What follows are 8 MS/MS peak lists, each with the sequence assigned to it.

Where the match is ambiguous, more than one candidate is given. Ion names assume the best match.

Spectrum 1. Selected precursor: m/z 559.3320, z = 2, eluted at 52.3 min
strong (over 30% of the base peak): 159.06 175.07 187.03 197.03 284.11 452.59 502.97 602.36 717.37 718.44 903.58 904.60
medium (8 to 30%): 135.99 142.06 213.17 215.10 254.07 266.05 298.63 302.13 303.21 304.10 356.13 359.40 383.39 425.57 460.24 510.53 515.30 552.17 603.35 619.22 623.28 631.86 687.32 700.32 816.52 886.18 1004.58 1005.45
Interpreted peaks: 175.07 -> y1, 187.03 -> a2, 197.03 -> b2-H2O, 215.10 -> b2, 284.11 -> b3-H2O, 302.13 -> b3, 303.21 -> y2, 359.40 -> y6^2, 452.59 -> y8^2, 502.97 -> y9^2, 515.30 -> y4, 602.36 -> y5, 700.32 -> y6-NH3, 717.37 -> y6, 718.44 -> y6 M+1, 816.52 -> y7, 903.58 -> y8, 904.60 -> y8 M+1, 1004.58 -> y9
Peptide: LTSVDSVLKR (near certain)
Error: -0.7 ppm
Bonds covered: 8 of 9

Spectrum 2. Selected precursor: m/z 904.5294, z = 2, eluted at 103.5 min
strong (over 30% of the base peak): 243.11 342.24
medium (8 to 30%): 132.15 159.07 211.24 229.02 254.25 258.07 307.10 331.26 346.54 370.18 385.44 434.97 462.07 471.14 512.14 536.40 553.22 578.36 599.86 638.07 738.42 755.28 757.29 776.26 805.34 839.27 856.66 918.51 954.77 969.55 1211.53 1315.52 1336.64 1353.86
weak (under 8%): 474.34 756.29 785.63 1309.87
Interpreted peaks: 243.11 -> b2, 342.24 -> b3, 474.34 -> y4, 738.42 -> y7-NH3, 755.28 -> y7, 756.29 -> y7 M+1, 856.66 -> y8, 969.55 -> y9, 1336.64 -> y13-NH3, 1353.86 -> y13
Peptide: LEVLPSSLLTPLANVNK (very likely)
Error: -0.7 ppm
Bonds covered: 7 of 16

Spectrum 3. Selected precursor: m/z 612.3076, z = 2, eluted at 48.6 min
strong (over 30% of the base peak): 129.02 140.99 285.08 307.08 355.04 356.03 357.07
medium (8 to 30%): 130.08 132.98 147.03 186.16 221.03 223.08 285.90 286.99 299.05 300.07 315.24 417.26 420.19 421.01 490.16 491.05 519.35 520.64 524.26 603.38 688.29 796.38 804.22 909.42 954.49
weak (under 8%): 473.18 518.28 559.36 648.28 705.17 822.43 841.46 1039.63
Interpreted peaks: 129.02 -> y1-H2O, 147.03 -> y1, 307.08 -> y2, 420.19 -> y3, 491.05 -> y8^2, 519.35 -> y4, 603.38 -> parent-H2O^2, 688.29 -> b6-NH3, 705.17 -> b6, 796.38 -> y6, 804.22 -> b7
Peptide: QDLAYNVIC(+57.02)K (near certain)
Error: -0.8 ppm
Bonds covered: 6 of 9

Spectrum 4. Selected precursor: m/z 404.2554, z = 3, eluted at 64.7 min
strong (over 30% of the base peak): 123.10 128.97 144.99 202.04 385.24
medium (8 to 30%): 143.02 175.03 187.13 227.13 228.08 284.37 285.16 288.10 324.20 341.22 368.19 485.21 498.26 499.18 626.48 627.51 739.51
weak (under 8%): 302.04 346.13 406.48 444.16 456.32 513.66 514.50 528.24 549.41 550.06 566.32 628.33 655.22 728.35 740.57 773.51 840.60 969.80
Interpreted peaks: 144.99 -> y2^2, 175.03 -> y1, 228.08 -> b5-H2O^2 or b5-NH3^2, 284.37 -> b6-H2O^2, 288.10 -> y2, 324.20 -> y8^3, 368.19 -> y3-NH3, 385.24 -> y3, 485.21 -> y8^2, 498.26 -> y4, 499.18 -> y4 M+1, 513.66 -> y9^2, 549.41 -> y10^2, 626.48 -> y5, 627.51 -> y5 M+1, 739.51 -> y6, 740.57 -> y6 M+1, 840.60 -> y7
Peptide: IAGETLKIPLR (near certain)
Error: -0.1 ppm
Bonds covered: 10 of 10

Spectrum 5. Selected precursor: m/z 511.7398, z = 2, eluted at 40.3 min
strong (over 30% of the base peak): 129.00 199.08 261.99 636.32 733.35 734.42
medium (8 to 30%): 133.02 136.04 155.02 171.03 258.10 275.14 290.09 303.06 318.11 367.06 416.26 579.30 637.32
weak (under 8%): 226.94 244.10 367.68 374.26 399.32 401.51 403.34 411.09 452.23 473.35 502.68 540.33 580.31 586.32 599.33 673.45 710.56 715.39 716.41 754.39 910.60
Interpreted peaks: 133.02 -> a1, 136.04 -> immonium Y, 261.99 -> a2, 290.09 -> b2, 303.06 -> y3, 367.06 -> y7^2, 399.32 -> y4-NH3, 416.26 -> y4, 502.68 -> parent-H2O^2, 579.30 -> y5, 580.31 -> y5 M+1, 636.32 -> y6, 637.32 -> y6 M+1, 715.39 -> y7-H2O, 733.35 -> y7, 734.42 -> y7 M+1
Peptide: C(+57.02)EPGYLGAR (near certain)
Error: -0.1 ppm
Bonds covered: 5 of 8

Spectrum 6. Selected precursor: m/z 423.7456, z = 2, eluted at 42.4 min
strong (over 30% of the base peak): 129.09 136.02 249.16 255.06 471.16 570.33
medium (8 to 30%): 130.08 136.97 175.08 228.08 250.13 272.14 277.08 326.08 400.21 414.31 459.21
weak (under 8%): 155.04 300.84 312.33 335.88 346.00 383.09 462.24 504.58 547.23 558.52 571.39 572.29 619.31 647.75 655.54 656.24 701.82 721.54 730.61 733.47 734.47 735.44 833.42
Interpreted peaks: 136.02 -> immonium Y, 175.08 -> y1, 249.16 -> a2, 255.06 -> y2-NH3, 272.14 -> y2, 277.08 -> b2, 326.08 -> y3-NH3, 383.09 -> y4-NH3, 400.21 -> y4, 471.16 -> y5, 547.23 -> a6, 570.33 -> y6, 571.39 -> y6 M+1, 733.47 -> y7, 734.47 -> y7 M+1
Peptide: LYVAGAPR (near certain)
Error: +0.8 ppm
Bonds covered: 6 of 7

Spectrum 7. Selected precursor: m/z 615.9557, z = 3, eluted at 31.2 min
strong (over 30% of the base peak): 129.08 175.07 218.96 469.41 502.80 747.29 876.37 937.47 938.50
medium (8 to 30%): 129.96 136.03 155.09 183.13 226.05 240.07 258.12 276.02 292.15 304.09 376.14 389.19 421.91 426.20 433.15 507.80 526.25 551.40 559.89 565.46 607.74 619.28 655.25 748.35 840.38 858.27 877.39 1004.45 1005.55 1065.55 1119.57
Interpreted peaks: 136.03 -> immonium Y, 175.07 -> y1, 218.96 -> a2, 258.12 -> y2-H2O, 276.02 -> y2, 376.14 -> b3, 389.19 -> y3, 469.41 -> y8^2, 526.25 -> y4, 655.25 -> y5, 840.38 -> y7, 937.47 -> y8, 938.50 -> y8 M+1, 1065.55 -> y9
Peptide: M(+15.99)VENYQQPGQEHITR (near certain)
Error: -1.2 ppm
Bonds covered: 9 of 14

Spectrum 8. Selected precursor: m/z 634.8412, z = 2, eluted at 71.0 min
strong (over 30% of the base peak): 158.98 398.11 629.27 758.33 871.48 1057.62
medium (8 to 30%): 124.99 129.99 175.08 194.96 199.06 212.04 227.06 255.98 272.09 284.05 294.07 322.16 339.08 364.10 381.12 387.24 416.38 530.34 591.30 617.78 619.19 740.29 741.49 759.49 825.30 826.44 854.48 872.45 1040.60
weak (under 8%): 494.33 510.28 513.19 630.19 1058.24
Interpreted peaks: 158.98 -> immonium W, 175.08 -> y1, 194.96 -> b2-NH3, 212.04 -> b2, 381.12 -> b3-NH3, 398.11 -> b3, 416.38 -> y3, 494.33 -> b4-NH3, 513.19 -> y4-NH3, 530.34 -> y4, 629.27 -> y5, 630.19 -> y5 M+1, 740.29 -> y6-H2O, 758.33 -> y6, 759.49 -> y6 M+1, 854.48 -> y7-NH3, 871.48 -> y7, 872.45 -> y7 M+1, 1040.60 -> y8-NH3, 1057.62 -> y8
Peptide: NPWIEVNLQR (near certain)
Error: +0.4 ppm
Bonds covered: 7 of 9

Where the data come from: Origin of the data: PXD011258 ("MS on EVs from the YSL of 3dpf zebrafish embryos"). Organism(s): Danio rerio. Digest: trypsin. Data were collected with HCD fragmentation on LTQ Orbitrap. Expect fragment mass errors of up to 0.5 m/z.